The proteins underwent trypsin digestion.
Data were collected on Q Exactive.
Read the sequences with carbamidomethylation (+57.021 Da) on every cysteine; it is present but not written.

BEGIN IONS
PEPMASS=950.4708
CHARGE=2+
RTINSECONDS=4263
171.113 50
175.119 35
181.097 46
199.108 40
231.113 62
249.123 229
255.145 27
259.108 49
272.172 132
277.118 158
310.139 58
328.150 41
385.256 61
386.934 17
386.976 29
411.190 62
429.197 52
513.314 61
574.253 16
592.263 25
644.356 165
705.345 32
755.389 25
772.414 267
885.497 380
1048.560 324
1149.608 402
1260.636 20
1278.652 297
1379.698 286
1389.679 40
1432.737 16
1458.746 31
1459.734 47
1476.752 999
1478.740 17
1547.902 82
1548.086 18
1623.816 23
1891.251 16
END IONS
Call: EFFPTETYLQMQLPR (99%)
Theoretical neutral mass: 1898.9237 Da
Mass error: +1.8 ppm
Bond coverage: 13 of 14
Measured neutral mass: 1898.927 Da
Peak labels: {"175.12": "y1", "272.17": "y2", "385.26": "y3", "513.31": "y4", "644.36": "y5", "772.41": "y6", "885.50": "y7", "1048.56": "y8", "1149.61": "y9", "1278.65": "y10", "1379.70": "y11", "1476.75": "y12", "1623.82": "y13", "277.12": "b2", "255.15": "y2-NH3", "755.39": "y6-NH3", "1260.64": "y10-H2O", "1458.75": "y12-H2O", "1459.73": "y12-NH3", "259.11": "b2-H2O", "249.12": "a2", "171.11": "internal PT-CO", "181.10": "internal PT-H2O", "199.11": "internal PT", "310.14": "internal PTE-H2O", "328.15": "internal PTE", "429.20": "internal PTET", "592.26": "internal PTETY", "705.35": "internal PTETYL"}